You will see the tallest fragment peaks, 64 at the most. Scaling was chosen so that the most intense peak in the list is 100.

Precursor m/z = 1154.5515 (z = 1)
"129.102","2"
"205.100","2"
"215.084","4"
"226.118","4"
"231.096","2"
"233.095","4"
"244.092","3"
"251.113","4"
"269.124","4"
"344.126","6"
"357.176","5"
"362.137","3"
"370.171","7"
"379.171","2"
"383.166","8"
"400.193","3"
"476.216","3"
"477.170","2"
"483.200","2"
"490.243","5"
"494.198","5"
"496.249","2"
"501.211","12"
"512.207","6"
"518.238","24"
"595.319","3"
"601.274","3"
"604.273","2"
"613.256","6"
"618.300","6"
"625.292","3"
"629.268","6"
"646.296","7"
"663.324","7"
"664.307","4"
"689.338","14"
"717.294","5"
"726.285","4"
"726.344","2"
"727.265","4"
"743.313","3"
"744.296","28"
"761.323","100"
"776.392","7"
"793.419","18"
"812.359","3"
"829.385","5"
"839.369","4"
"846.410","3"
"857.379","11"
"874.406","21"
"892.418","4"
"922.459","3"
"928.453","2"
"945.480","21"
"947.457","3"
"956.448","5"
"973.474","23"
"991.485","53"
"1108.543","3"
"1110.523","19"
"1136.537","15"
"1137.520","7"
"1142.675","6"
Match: MTERQDLVY
P(correct): 99%
Mods: none; Chemical formula: C49H79N13O17S; Error: +0.4 ppm; Intensity explained: 61%; Backbone bonds with an ion: 7 of 8; Source protein: E3 ubiquitin-protein ligase UBR5 (UBR5, O95071); Location: 2723-2731; Taxon: Homo sapiens; Observed mass: 1153.544 Da
Assignments:
a2: 205.100
TE internal: 231.096
b2: 233.095
QD internal: 244.092
QDL internal: 357.176
b3: 362.137
RQD internal: 400.193
a4: 490.243
b4-NH3: 501.211
b4: 518.238
a5: 618.300
b5-NH3: 629.268
b5: 646.296
b6-H2O: 743.313
b6-NH3: 744.296
b6: 761.323
y6-NH3: 776.392
y6: 793.419
a7: 846.410
b7-NH3: 857.379
b7: 874.406
y7: 922.459
a8: 945.480
b8-NH3: 956.448
b8: 973.474
precursor-H2O: 1136.537
precursor-NH3: 1137.520

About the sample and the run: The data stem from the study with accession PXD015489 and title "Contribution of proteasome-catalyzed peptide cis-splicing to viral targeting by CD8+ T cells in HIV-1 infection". The sample is from Homo sapiens. Experimental condition: strain: C8166; material: T cell line cells; treatment: uninfected; extract: HLA class I-bound peptides (W6/32 immunoprecipitation). No enzymatic digestion preceded the measurement of these peptides. The data come from Orbitrap Fusion Lumos.